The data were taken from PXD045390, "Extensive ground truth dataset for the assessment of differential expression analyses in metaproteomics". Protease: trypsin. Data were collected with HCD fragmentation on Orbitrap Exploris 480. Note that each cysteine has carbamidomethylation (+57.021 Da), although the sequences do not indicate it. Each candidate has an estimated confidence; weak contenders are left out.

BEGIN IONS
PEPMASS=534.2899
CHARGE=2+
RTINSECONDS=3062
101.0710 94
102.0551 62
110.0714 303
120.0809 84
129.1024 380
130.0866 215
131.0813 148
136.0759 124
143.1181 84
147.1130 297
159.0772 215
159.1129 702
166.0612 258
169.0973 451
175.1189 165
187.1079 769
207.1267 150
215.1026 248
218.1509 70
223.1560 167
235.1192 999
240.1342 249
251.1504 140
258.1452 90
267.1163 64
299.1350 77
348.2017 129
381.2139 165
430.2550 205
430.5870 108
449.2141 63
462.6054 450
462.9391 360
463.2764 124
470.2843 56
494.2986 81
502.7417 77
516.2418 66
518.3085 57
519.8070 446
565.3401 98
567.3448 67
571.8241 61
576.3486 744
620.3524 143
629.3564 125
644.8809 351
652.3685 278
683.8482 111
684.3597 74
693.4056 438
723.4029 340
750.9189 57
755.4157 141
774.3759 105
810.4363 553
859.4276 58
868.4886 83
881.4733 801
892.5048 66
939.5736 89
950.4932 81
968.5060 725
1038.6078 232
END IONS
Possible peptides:
1) VSASASALYAK (confidence 99%)
Molecular formula: C47H78N12O16
Measured neutral mass: 1066.565 Da
Residues the ladder does not order: none
Peaks accounted for:
m/z 147.1130: y(1)
m/z 218.1509: y(2)
m/z 381.2139: y(3)
m/z 494.2986: y(4)
m/z 565.3401: y(5)
m/z 652.3685: y(6)
m/z 723.4029: y(7)
m/z 810.4363: y(8)
m/z 881.4733: y(9)
m/z 968.5060: y(10)
m/z 187.1079: b(2)
m/z 258.1452: b(3)
m/z 129.1024: y(1)-H2O
m/z 130.0866: y(1)-NH3
m/z 950.4932: y(10)-H2O
m/z 169.0973: b(2)-H2O
m/z 240.1342: b(3)-H2O
m/z 159.1129: a(2)
m/z 131.0813: internal-SA-CO
m/z 159.0772: internal-SA
m/z 136.0759: Y immonium